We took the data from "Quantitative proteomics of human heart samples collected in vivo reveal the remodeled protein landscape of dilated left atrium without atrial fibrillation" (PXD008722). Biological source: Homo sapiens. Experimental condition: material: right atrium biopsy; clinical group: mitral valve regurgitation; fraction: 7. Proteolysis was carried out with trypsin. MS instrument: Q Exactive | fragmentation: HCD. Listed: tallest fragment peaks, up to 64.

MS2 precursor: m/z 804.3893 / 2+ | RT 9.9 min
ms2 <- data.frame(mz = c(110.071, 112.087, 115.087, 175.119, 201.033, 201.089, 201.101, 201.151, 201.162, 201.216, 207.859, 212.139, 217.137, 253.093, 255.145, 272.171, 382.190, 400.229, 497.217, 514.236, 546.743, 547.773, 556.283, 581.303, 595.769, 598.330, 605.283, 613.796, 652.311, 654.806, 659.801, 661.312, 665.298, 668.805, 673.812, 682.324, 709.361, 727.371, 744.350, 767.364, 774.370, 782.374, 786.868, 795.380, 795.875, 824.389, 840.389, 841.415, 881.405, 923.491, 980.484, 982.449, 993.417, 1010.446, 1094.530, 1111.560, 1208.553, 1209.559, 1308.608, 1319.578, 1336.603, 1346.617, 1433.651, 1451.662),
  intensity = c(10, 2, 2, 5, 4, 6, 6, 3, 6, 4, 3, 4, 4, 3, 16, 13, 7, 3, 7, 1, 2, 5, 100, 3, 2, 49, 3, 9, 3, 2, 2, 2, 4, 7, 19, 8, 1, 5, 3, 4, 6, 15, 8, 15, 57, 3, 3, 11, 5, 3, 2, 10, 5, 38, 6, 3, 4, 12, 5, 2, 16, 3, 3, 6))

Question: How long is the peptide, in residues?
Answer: It contains 13 residues.

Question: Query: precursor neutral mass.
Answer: The neutral mass is 1606.764 Da, from (m/z − 1.00728) × 2.

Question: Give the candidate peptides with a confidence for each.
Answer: MLHDNRNEPTQPR, probability 99%

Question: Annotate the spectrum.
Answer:
imm(H) 110.071
imm(R-NH3) 112.087
y1 175.119
a2 217.137
internal-HD 253.093
y2-NH3 255.145
y2 272.171
b3 382.190
y3 400.229
b4 497.217
internal-NRNE 514.236
y9-NH3++ 547.773
y9++ 556.283
y5-NH3 581.303
b10-H2O++ 595.769
y5 598.330
y10-NH3++ 605.283
y10++ 613.796
b11-H2O++ 659.801
b11++ 668.805
y11-NH3++ 673.812
y11++ 682.324
y6-H2O 709.361
y6 727.371
b6 767.364
p-H2O++ 795.380
p-NH3++ 795.875
y7-NH3 824.389
y7 841.415
b7 881.405
y8-NH3 980.484
a8 982.449
b8-NH3 993.417
b8 1010.446
y9-NH3 1094.530
y9 1111.560
b10 1208.553
y10-NH3 1209.559
a11 1308.608
b11-NH3 1319.578
b11 1336.603
y11-NH3 1346.617
b12 1433.651

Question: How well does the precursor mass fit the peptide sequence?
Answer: Theoretical m/z 804.3890; mass error +0.4 ppm.

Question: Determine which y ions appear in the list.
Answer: y1, y2, y3, y5, y6, y7, y9, y10 and y11.

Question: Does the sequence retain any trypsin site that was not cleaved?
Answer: Count: 1. Location: after R6.

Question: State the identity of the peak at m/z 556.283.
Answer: mz=556.283; ion=y9++; description=the last 9 residues (NRNEPTQPR), charge 2+